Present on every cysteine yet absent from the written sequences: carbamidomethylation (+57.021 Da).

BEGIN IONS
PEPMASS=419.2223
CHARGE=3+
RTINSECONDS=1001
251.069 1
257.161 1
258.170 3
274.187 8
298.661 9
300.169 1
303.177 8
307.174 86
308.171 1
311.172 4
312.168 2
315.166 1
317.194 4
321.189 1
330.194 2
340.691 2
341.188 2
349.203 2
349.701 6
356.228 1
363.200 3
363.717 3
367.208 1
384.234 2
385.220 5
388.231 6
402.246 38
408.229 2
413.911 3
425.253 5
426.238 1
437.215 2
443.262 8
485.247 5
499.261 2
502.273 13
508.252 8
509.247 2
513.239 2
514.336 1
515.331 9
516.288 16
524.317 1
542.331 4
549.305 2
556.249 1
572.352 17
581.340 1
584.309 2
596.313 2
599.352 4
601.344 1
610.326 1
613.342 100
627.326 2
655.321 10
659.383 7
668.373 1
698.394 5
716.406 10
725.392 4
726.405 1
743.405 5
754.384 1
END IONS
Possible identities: {"AHVEAFVNAAAR": "90%"}
Modified residues: none
Chemical formula: C55H86N18O16
Theoretical neutral mass: 1254.6469 Da
Precursor mass error: -1.5 ppm
Protein match: Lipoprotein (MXAN_2837, Q1D8H5)
Location: 265-276
Species: Myxococcus xanthus
Measured neutral mass: 1254.645 Da
Explained peaks:
| m/z | ion |
|---|---|
| 317.194 | y3 +AAR |
| 388.231 | y4 +A |
| 502.273 | y5 +N |
| 601.344 | y6 +V |
| 308.171 | b3 +AHV |
| 437.215 | b4 +E |
| 508.252 | b5 +A |
| 655.321 | b6 +F |
| 754.384 | b7 +V |
| 300.169 | y3-NH3 |
| 485.247 | y5-NH3 |
| 627.326 | a6 |

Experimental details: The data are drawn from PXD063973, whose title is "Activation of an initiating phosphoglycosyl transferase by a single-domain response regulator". The sample derives from Myxococcus xanthus DK 1622. Sample conditions: strain: DK1622 background; material: cells. Digestion: trypsin. Which instrument and fragmentation? Orbitrap Exploris 480 and HCD.